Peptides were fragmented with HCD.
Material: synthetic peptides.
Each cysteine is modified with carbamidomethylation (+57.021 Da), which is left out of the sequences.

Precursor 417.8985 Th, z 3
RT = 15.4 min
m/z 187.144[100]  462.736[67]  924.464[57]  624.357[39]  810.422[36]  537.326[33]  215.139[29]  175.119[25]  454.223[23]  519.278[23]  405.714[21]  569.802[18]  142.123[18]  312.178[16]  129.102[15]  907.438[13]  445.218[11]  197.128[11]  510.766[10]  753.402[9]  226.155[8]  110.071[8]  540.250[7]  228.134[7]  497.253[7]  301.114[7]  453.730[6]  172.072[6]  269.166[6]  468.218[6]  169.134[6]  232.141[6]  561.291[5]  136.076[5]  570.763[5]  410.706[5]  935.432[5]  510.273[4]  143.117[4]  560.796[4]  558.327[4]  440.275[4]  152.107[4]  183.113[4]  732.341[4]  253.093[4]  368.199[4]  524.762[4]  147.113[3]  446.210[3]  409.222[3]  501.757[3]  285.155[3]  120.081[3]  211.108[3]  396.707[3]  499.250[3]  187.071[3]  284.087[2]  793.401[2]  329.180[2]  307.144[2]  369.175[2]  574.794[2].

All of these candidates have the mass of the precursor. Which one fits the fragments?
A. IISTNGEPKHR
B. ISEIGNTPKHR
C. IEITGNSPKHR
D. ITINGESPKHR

Candidate D: ITINGESPKHR. Series b and y, matched ions: 6 for A, 6 for B, 7 for C and 14 for D.

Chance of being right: 0.99
Identified fragments:
175.119 y1
312.178 y2
440.275 y3
537.326 y4
269.166 y4(2+)
624.357 y5
753.402 y6
810.422 y7
405.714 y7(2+)
924.464 y8
462.736 y8(2+)
519.278 y9(2+)
569.802 y10(2+)
215.139 b2
368.199 y6-18(2+)
793.401 y7-17
396.707 y7-18(2+)
907.438 y8-17
453.730 y8-18(2+)
454.223 y8-17(2+)
510.273 y9-18(2+)
510.766 y9-17(2+)
560.796 y10-18(2+)
561.291 y10-17(2+)
197.128 b2-18
187.144 a2
172.072 int. NG
187.071 int. GE
226.155 int. PK
228.134 int. IN
285.155 int. ING
301.114 int. NGE
329.180 int. TIN
110.071 immonium H